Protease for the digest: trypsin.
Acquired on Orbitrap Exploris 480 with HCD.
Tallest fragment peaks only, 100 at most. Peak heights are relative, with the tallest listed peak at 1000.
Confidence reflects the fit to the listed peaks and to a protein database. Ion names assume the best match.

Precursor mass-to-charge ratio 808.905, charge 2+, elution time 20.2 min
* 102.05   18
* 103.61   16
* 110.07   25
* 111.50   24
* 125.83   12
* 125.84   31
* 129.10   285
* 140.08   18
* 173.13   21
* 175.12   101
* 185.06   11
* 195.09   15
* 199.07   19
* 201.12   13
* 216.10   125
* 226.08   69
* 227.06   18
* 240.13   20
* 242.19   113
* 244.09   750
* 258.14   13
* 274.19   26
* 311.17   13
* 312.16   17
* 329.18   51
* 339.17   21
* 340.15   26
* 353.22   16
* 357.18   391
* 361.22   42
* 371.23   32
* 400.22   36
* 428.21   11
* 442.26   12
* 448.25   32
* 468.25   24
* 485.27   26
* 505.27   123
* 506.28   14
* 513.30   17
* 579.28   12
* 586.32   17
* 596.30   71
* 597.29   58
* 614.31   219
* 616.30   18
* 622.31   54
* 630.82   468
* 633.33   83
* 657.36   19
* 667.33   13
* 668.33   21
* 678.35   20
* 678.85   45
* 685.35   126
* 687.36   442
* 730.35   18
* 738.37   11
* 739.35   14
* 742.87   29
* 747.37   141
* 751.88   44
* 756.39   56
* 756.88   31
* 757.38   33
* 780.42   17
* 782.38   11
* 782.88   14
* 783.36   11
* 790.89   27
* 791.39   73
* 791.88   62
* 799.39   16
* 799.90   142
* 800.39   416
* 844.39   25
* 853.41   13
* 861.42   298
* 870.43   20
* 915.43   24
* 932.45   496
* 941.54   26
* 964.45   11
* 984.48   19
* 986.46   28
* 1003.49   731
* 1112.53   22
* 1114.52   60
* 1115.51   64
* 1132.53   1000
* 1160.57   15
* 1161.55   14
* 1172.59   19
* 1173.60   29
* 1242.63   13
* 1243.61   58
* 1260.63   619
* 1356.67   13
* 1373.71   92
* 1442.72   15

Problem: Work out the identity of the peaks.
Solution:
175.12 → y1 +R
274.19 → y2 +V
361.22 → y3 +S
448.25 → y4 +S
505.27 → y5 +G
633.33 → y6 +Q
747.37 → y7 +N
861.42 → y8 +N
932.45 → y9 +A
1003.49 → y10 +A
1132.53 → y11 +E
1260.63 → y12 +K
630.82 → y12 2+
1373.71 → y13 +I
687.36 → y13 2+
751.88 → y14 2+ +E
244.09 → b2 +NE
357.18 → b3 +I
485.27 → b4 +K
614.31 → b5 +E
685.35 → b6 +A
756.39 → b7 +A
870.43 → b8 +N
984.48 → b9 +N
1112.53 → b10 +Q
616.30 → y6-NH3
730.35 → y7-NH3
844.39 → y8-NH3
915.43 → y9-NH3
986.46 → y10-NH3
1114.52 → y11-H2O
1115.51 → y11-NH3
1243.61 → y12-NH3
622.31 → y12-NH3 2+
678.35 → y13-H2O 2+
678.85 → y13-NH3 2+
742.87 → y14-H2O 2+
226.08 → b2-H2O
227.06 → b2-NH3
339.17 → b3-H2O
340.15 → b3-NH3
468.25 → b4-NH3
596.30 → b5-H2O
597.29 → b5-NH3
667.33 → b6-H2O
853.41 → b8-NH3
216.10 → a2
329.18 → a3
586.32 → a5
657.36 → a6
799.90 → precursor-H2O 2+
800.39 → precursor-NH3 2+
240.13 → int KE-H2O
242.19 → int IK
258.14 → int KE
353.22 → int EIK-H2O
371.23 → int EIK
400.22 → int KEAA
442.26 → int IKEA
102.05 → immonium E

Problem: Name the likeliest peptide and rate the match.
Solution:
#1 NEIKEAANNQGSSVR: 0.99

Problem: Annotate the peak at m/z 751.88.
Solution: The annotation at m/z 751.88 is y14 2+, which stands for the last 14 residues (EIKEAANNQGSSVR), charge 2+.

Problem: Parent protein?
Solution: Small ribosomal subunit protein uS7 (rpsG, B2UMU3), residues 123 to 137.